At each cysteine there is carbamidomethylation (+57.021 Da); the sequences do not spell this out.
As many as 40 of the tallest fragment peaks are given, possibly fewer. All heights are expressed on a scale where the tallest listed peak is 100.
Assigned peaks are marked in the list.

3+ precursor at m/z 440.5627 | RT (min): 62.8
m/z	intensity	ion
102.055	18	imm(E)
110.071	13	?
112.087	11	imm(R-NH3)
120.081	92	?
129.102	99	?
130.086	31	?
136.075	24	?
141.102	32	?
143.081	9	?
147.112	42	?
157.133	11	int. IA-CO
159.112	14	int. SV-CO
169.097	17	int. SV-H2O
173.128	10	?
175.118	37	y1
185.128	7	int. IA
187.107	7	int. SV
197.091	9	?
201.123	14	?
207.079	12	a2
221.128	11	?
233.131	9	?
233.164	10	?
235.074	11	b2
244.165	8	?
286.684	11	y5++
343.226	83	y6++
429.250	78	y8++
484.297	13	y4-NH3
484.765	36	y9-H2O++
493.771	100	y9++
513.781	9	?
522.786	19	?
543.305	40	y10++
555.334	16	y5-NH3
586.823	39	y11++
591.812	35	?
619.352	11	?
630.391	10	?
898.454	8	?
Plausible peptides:
- M(ox)SVEGDIAGLRR, high
Molecular formula: C53H94N18O19S; Calculated mass: 1318.6663 Da; From protein: Keratin 97 (LOC115578798, A0A671TRP5); Position in protein: 164-175; Organism: Sparus aurata; Observed mass: 1318.666 Da

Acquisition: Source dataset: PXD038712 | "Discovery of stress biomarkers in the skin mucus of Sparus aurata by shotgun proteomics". Organism: Sparus aurata. Sample conditions: material: skin mucus; treatment: repeated net-handling. Protein cleavage by trypsin. Instrument used: Q Exactive.